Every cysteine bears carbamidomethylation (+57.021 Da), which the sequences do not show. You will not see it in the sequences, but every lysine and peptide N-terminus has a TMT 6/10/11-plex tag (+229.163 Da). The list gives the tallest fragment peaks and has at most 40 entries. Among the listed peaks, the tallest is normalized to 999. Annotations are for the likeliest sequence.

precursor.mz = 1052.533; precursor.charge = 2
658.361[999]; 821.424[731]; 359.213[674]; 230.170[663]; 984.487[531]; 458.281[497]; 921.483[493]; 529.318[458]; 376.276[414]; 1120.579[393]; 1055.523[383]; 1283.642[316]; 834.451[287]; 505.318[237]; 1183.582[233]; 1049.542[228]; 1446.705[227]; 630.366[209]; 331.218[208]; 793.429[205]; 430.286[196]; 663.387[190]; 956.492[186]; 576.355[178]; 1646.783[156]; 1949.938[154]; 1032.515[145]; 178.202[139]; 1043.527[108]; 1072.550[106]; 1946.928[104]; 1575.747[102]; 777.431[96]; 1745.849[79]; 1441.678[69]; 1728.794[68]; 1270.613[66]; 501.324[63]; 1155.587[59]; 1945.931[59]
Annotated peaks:
mz,ion
376.276,y1 +K
505.318,y2 +E
576.355,y3 +A
663.387,y4 +S
777.431,y5 +N
834.451,y6 +G
921.483,y7 +S
1049.542,y8 +Q
1120.579,y9 +A
1283.642,y10 +Y
1446.705,y11 +Y
1575.747,y12 +E
1646.783,y13 +A
1745.849,y14 +V
359.213,b1 +E
458.281,b2 +V
529.318,b3 +A
658.361,b4 +E
821.424,b5 +Y
984.487,b6 +Y
1055.523,b7 +A
1183.582,b8 +Q
1270.613,b9 +S
1441.678,b11 +GN
1728.794,b14 +SAE
1032.515,y8-NH3
331.218,a1
430.286,a2
501.324,a3
630.366,a4
793.429,a5
956.492,a6
1155.587,a8
1043.527,precursor-H2O²⁺
230.170,whole tag
Plausible peptides:
* EVAEYYAQSGNSAEK 99%
Elemental formula: C86[13C]8H144N20[15N]2O32; Monoisotopic mass: 2103.0526 Da; Bonds covered: 14 of 14; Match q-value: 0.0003; Measured neutral mass: 2103.051 Da; Order not shown by the fragments: none

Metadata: Organism(s): Mus musculus. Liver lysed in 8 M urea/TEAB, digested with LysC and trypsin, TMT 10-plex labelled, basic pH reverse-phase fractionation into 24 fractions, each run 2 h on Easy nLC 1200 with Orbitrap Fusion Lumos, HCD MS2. Enzyme: trypsin. Fragmentation was carried out by HCD, with Orbitrap Fusion Lumos as the instrument.